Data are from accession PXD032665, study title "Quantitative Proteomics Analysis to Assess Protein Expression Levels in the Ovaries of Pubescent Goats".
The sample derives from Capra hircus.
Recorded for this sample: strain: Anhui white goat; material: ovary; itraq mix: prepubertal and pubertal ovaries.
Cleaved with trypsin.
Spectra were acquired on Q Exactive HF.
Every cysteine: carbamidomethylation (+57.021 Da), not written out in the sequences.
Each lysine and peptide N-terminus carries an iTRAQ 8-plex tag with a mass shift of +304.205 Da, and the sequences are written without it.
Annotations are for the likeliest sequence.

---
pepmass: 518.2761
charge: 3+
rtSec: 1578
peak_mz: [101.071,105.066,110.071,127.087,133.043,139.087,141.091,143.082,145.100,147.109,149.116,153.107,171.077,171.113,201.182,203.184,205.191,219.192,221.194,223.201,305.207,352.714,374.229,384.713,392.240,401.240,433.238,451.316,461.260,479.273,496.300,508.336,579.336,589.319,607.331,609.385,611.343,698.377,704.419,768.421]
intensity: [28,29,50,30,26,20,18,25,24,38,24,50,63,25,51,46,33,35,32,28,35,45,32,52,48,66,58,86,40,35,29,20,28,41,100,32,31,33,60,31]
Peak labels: y1 at 451.316 | y2 at 611.343 | y3 at 698.377 | b1 at 392.240 | b2 at 479.273 | b3 at 607.331 | b2-H2O at 461.260 | b3-H2O at 589.319 | a3 at 579.336 | Imm-Q at 101.071 | Imm-C(cam) at 133.043
ID: SSQFTSCK (confidence 0.99)
Mods: only the fixed ones | Precursor neutral mass: 1551.806 Da | Order not shown by the fragments: F4-T5